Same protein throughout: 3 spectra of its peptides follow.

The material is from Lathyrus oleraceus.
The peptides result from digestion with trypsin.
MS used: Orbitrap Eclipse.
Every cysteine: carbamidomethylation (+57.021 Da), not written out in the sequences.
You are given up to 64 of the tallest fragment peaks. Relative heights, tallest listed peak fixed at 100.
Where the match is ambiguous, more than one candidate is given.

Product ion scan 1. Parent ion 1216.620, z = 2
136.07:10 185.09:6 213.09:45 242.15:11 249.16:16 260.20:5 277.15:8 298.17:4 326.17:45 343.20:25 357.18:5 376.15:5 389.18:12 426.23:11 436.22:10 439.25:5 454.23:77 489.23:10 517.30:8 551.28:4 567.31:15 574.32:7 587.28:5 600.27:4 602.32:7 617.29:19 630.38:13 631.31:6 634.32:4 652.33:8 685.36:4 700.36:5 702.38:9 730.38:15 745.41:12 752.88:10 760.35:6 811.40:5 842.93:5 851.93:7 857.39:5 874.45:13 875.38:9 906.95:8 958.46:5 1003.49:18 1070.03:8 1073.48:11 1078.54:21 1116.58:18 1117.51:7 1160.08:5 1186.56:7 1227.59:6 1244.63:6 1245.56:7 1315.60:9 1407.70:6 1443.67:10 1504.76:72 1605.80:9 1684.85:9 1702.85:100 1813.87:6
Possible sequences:
* IYPDLQPTPYQLEEDLEQLK - 99%
Fragment annotation: 136.07 is imm Y, 185.09 is int(PD-CO), 213.09 is int(PD), 242.15 is int(LQ), 249.16 is a2, 260.20 is y2, 277.15 is b2, 326.17 is int(PDL), 357.18 is int(DLQ), 376.15 is int(YPD), 389.18 is int(PYQ), 454.23 is int(PDLQ), 489.23 is b4, 517.30 is y4, 551.28 is int(PDLQP), 574.32 is a5, 587.28 is int(PTPYQ), 602.32 is b5, 630.38 is y5, 631.31 is int(PYQLE), 652.33 is int(PDLQPT), 702.38 is a6, 730.38 is b6, 745.41 is y6, 752.88 is y12(2+), 760.35 is int(PYQLEE), 842.93 is y14-H2O(2+), 851.93 is y14(2+), 874.45 is y7, 906.95 is y15-H2O(2+), 1003.49 is y8, 1070.03 is y18-NH3(2+), 1078.54 is y18(2+), 1116.58 is y9, 1160.08 is y19(2+), 1244.63 is y10, 1407.70 is y11, 1504.76 is y12, 1605.80 is y13, 1684.85 is y14-H2O, 1702.85 is y14

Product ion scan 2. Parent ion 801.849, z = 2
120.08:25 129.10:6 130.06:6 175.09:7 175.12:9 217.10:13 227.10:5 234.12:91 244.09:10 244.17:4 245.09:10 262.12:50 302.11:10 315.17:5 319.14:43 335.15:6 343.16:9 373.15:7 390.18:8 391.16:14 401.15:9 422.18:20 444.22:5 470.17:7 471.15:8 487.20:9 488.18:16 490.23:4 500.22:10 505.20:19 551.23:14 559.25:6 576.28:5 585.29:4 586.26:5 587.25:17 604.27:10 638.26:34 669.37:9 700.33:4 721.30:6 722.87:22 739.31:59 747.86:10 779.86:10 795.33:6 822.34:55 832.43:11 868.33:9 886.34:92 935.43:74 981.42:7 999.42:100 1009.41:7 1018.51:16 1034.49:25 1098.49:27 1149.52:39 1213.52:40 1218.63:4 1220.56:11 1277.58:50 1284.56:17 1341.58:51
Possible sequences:
* NFGADVIM(ox)TSESCR - 99%
Fragment annotation: 120.08 is imm F, 175.12 is y1, 234.12 is a2, 244.09 is int(GAD), 245.09 is b2-NH3, 262.12 is b2, 302.11 is b3-NH3, 319.14 is b3, 335.15 is y2, 343.16 is int(GADV), 373.15 is b4-NH3, 390.18 is b4, 391.16 is int(FGAD), 422.18 is y3, 487.20 is b5-H2O, 488.18 is b5-NH3, 500.22 is y8(2+), 505.20 is b5, 551.23 is y4, 576.28 is a6, 586.26 is b6-H2O, 587.25 is b6-NH3, 604.27 is b6, 638.26 is y5, 700.33 is b7-NH3, 721.30 is y6-H2O, 739.31 is y6, 822.34 is y7-CH4SO, 868.33 is y7-H2O, 886.34 is y7, 935.43 is y8-CH4SO, 981.42 is y8-H2O, 999.42 is y8, 1034.49 is y9-CH4SO, 1098.49 is y9, 1149.52 is y10-CH4SO, 1213.52 is y10, 1220.56 is y11-CH4SO, 1277.58 is y12-CH4SO, 1284.56 is y11, 1341.58 is y12

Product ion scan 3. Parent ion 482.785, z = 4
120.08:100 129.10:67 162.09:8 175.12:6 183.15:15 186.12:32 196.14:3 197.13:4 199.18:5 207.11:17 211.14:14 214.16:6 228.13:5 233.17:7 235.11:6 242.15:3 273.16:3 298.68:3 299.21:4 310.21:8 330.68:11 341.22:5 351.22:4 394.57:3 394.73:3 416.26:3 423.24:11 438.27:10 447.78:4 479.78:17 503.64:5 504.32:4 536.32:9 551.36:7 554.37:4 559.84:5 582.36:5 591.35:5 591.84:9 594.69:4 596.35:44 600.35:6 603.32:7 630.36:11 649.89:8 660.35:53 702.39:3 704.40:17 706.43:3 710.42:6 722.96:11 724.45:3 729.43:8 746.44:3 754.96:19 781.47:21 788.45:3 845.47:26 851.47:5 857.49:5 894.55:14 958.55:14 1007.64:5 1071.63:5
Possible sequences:
* FSGKPLVQILGKPM(ox)IQR - 99%
Fragment annotation: 120.08 is imm F, 175.12 is y1, 183.15 is int(PL-CO), 186.12 is int(GK), 207.11 is a2, 211.14 is int(PL), 214.16 is int(QI-CO), 228.13 is int(VQ), 235.11 is b2, 242.15 is int(QI), 273.16 is int(SGK), 298.68 is y5-CH4SO(2+), 299.21 is int(LGK), 310.21 is int(PLV), 330.68 is y5(2+), 341.22 is int(LVQ), 394.73 is y6(2+), 416.26 is y3, 423.24 is y7(2+), 438.27 is int(PLVQ), 447.78 is y8-CH4SO(2+), 479.78 is y8(2+), 503.64 is y13(3+), 504.32 is y9-CH4SO(2+), 536.32 is y9(2+), 551.36 is int(PLVQI), 591.84 is y10-NH3(2+), 596.35 is y5-CH4SO, 600.35 is y10(2+), 630.36 is b6, 649.89 is y11(2+), 660.35 is y5, 706.43 is y12(2+), 722.96 is y13-CH4SO(2+), 724.45 is y6-CH4SO, 729.43 is b7, 746.44 is y13-NH3(2+), 754.96 is y13(2+), 781.47 is y7-CH4SO, 788.45 is y6, 845.47 is y7, 857.49 is b8, 894.55 is y8-CH4SO, 958.55 is y8, 1007.64 is y9-CH4SO, 1071.63 is y9

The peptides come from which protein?
3-deoxy-manno-octulosonate cytidylyltransferase (KIW84_056404, A0A9D5AMJ8, Pisum sativum).

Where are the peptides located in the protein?
FSGKPLVQILGKPMIQR (70-86), NFGADVIMTSESCR (115-128), IYPDLQPTPYQLEEDLEQLK (244-263).

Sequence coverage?
51 of 302 residues covered (17%).